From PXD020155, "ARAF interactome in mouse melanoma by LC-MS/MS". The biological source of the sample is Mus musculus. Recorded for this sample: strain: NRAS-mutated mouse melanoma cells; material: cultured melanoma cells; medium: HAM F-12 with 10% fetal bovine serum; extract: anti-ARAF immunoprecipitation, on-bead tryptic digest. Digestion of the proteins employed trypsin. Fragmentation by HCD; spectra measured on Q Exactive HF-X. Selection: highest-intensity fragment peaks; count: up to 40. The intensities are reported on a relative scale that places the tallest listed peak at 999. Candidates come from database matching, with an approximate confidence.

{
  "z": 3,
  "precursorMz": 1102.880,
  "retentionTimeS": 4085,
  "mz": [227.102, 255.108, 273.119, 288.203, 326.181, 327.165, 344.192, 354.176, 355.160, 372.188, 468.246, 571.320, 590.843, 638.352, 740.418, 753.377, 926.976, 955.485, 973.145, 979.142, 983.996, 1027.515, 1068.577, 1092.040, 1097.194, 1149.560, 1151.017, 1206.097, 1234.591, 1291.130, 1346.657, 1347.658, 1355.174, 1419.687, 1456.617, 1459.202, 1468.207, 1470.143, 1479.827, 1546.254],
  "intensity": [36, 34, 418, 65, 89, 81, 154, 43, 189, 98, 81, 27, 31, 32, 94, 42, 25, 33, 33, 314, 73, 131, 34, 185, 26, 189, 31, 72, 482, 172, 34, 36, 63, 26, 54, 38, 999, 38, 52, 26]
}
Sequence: TNGVPEQIGLDESGGGGGSDLGEAPTRIAPGELR
Probability: 99%
Monoisotopic mass: 3305.6124 Da
Explained intensity: 84%
From protein: Cyclin-dependent kinase 16 (Cdk16, Q04735)
Position in protein: 24-57
Residues the ladder does not order: T1-N2, G16-D20, L21-E23, A24-A29, P30-E32, L33-R34
Fragment matches: 1468.207 (y30^2+), 1234.591 (y26^2+), 273.119 (b3), 1149.560 (y24^2+), 355.160 (b4-NH3), 1092.040 (y23^2+), 1291.130 (y27^2+), 344.192 (a4), 1027.515 (y22^2+), 372.188 (b4), 740.418 (y14^2+), 468.246 (int. PEQI), 983.996 (y21^2+), 1206.097 (y25^2+), 288.203 (y2), 1355.174 (y28^2+), 1479.827 (y14), 354.176 (b4-H2O), 1459.202 (y30-H2O^2+), 227.102 (int. PE), 1346.657 (y28-NH3^2+), 255.108 (b3-H2O), 955.485 (y20^2+), 638.352 (int. PEQIGL), 590.843 (y11^2+), 571.320 (y5), 1419.687 (y29^2+), 1546.254 (y32^2+), 1097.194 (precursor-NH3^3+), 926.976 (y19^2+)